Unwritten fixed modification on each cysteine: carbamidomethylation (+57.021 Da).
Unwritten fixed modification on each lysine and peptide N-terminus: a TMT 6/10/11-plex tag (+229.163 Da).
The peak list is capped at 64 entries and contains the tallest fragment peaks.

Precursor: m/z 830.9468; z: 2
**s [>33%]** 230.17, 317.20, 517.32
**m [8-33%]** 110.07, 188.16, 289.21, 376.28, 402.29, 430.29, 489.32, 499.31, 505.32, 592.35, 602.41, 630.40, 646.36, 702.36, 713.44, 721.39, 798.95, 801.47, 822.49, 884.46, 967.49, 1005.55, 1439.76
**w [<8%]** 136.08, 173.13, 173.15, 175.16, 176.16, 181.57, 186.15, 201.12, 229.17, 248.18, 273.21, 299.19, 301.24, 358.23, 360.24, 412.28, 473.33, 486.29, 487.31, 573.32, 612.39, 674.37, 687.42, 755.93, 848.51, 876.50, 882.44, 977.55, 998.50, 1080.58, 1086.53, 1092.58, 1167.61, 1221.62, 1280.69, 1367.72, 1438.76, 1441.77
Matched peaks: y1 +K (376.28); y2 +E (505.32); y3 +S (592.35); y4 +E (721.39); y5 +Y (884.46); b1 +S (317.20); b2 +L (430.29); b3 +S (517.32); b4 +L (630.40); y2-H2O (487.31); y6-CH4SO (967.49); y7-CH4SO (1080.58); y8-CH4SO (1167.61); y9-CH4SO (1280.69); b2-H2O (412.28); b3-H2O (499.31); b4-H2O (612.39); b5-CH4SO (713.44); b6-CH4SO (876.50); b7-CH4SO (1005.55); b8-CH4SO (1092.58); b9-CH4SO (1221.62); a1 (289.21); a2 (402.29); a3 (489.32); a4 (602.41); p-CH4SO(2+) (798.95); int LS-CO (173.13); int LS (201.12); imm. Y (136.08); whole tag (230.17)
Candidate peptides:
* SLSLM[+15.9949]YESEK [0.99]
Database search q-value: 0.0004; Protein match: Synaptosomal-associated protein 29 (Snap29, Q9ERB0); Protein positions: 63-72; Organism: Mus musculus; Observed mass: 1659.879 Da; Order taken from the database: none
Another precursor seems to contribute: QQSEPASELGHSLNENVLKPAQEK (4+), giving b2 (486.29); b3 (573.32); b4 (702.36); y5 (801.47); b8 (1086.53)

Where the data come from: The analysed material came from Mus musculus. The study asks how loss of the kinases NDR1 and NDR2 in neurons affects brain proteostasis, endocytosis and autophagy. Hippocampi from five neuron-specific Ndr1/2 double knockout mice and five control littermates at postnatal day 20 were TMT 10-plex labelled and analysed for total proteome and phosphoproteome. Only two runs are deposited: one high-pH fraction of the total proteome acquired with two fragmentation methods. Sample details: strain: C57BL/6J background; material: hippocampus; time: postnatal day 20; extract: total proteome (phospho-enrichment flow-through), high-pH reversed-phase fraction; tmt mix: 5 control and 5 Ndr1/2 double knockout hippocampi; fraction: high-pH fraction 4. Protein digestion was performed with trypsin. Instrument: Orbitrap Eclipse (fragmentation by HCD).